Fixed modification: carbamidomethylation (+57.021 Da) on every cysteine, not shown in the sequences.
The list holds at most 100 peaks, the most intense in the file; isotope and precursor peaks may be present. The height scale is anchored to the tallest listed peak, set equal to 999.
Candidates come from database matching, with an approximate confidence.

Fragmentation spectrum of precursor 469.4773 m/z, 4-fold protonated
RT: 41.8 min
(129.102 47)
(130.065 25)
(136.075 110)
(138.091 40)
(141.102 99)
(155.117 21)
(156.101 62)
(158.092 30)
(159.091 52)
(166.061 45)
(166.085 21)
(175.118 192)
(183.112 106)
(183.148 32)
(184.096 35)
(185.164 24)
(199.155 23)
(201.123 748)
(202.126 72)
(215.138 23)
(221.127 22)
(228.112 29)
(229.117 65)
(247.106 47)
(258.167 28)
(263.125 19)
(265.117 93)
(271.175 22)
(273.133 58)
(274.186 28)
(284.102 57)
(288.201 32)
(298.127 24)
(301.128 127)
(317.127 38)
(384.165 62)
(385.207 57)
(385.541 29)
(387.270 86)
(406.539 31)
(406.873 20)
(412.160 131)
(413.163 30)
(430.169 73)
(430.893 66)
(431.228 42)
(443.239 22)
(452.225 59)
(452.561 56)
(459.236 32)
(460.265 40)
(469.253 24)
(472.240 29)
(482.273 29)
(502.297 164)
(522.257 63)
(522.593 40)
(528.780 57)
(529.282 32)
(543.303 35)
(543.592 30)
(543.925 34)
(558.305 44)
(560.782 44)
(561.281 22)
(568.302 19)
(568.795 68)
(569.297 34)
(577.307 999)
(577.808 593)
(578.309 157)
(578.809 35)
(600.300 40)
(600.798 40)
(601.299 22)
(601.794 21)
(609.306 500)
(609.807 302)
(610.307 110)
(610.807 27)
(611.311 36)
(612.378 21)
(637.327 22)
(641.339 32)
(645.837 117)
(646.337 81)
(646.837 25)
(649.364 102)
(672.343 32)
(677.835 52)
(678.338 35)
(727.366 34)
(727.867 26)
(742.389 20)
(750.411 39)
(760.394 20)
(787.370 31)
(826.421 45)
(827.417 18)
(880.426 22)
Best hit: DLEYHPLRDEM(ox)WVR
ID confidence: 0.99
Chemical formula: C83H123N23O25S; Calculated monoisotopic mass: 1873.8781 Da; Share of listed intensity explained: 67%; Cleavages seen: 8 of 13; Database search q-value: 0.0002; Protein: Iron starvation induced protein (ISIP1, B7GA90); Residues: 128-141; Neutral mass: 1873.880 Da; Order taken from the database: E3-Y4, L7-M11
Assigned peaks: 136.08 -> imm Y | 158.09 -> y1-NH3 | 159.09 -> imm W | 175.12 -> y1 | 201.12 -> a2 | 202.13 -> a2 isotope | 229.12 -> b2 | 274.19 -> y2 | 406.54 -> y9+++ | 406.87 -> y9+++ isotope | 412.16 -> EYH-H2O internal | 413.16 -> EYH-H2O internal isotope | 430.17 -> EYH internal | 443.24 -> y3-NH3 | 452.23 -> y10+++ | 452.56 -> y10+++ isotope | 460.27 -> y3 | 482.27 -> PLRD internal | 528.78 -> y8-CH4SO++ | 529.28 -> y8-CH4SO++ isotope | 543.30 -> y4-CH4SO | 560.78 -> y8++ | 561.28 -> y8++ isotope | 577.31 -> y9-CH4SO++ | 577.81 -> y9-CH4SO++ isotope | 578.31 -> y9-CH4SO++ 2nd isotope | 578.81 -> y9-CH4SO++ 3rd isotope | 600.30 -> y9-H2O++ | 600.80 -> y9-H2O++ isotope | 601.30 -> y9-H2O++ 2nd isotope | 609.31 -> y9++ | 609.81 -> y9++ isotope | 610.31 -> y9++ 2nd isotope | 610.81 -> y9++ 3rd isotope | 611.31 -> PLRDE internal | 645.84 -> y10-CH4SO++ | 646.34 -> y10-CH4SO++ isotope | 646.84 -> y10-CH4SO++ 2nd isotope | 672.34 -> y5-CH4SO | 677.84 -> y10++ | 678.34 -> y10++ isotope | 787.37 -> y6-CH4SO | 880.43 -> y13++
Likely co-fragmented peptide: KLCGVTTFDVIR (3+), giving 288.20 -> y2 | 387.27 -> y3 | 459.24 -> b4 | 502.30 -> y4 | 558.31 -> b5 | 649.36 -> y5 | 750.41 -> y6 | 760.39 -> b7

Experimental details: Organism of origin: Phaeodactylum tricornutum. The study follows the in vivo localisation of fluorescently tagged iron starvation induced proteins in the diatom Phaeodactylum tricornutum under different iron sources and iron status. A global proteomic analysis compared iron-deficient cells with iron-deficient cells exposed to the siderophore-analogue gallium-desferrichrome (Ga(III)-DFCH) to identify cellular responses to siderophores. Peptides were produced with trypsin as the protease. Note that the instrument was Q Exactive Plus.